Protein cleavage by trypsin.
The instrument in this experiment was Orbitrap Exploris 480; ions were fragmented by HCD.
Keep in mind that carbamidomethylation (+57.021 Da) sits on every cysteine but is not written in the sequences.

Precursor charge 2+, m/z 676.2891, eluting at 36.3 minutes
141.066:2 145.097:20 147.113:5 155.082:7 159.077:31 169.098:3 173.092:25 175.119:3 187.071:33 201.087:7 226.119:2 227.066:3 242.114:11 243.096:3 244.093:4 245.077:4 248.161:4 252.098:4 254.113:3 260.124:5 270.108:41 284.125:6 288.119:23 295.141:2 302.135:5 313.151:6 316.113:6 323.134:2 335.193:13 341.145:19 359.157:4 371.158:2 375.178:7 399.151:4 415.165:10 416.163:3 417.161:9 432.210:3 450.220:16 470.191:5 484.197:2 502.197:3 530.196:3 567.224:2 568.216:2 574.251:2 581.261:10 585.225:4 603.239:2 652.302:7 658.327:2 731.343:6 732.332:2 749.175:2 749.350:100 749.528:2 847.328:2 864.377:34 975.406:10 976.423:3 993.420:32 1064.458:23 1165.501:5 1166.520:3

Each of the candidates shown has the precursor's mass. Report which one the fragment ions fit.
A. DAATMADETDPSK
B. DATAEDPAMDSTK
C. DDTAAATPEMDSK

Option B: DATAEDPAMDSTK. Matching b and y ions: 5 for A, 15 for B and 1 for C.

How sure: 99%
Ions assigned: 147.113 -> y1+, 248.161 -> y2+, 335.193 -> y3+, 450.220 -> y4+, 581.261 -> y5+, 652.302 -> y6+, 749.350 -> y7+, 375.178 -> y7++, 864.377 -> y8+, 993.420 -> y9+, 1064.458 -> y10+, 1165.501 -> y11+, 187.071 -> b2+, 288.119 -> b3+, 359.157 -> b4+, 432.210 -> y4-H2O+, 731.343 -> y7-H2O+, 975.406 -> y9-H2O+, 574.251 -> y11-H2O++, 270.108 -> b3-H2O+, 341.145 -> b4-H2O+, 470.191 -> b5-H2O+, 159.077 -> a2+, 260.124 -> a3+, 145.097 -> int AT-CO, 155.082 -> int AT-H2O, 169.098 -> int PA, 173.092 -> int AT, 201.087 -> int AE, 227.066 -> int ED-H2O, 245.077 -> int ED, 284.125 -> int DPA, 302.135 -> int TAE, 316.113 -> int AED, 415.165 -> int DPAM, 417.161 -> int TAED, 502.197 -> int PAMDS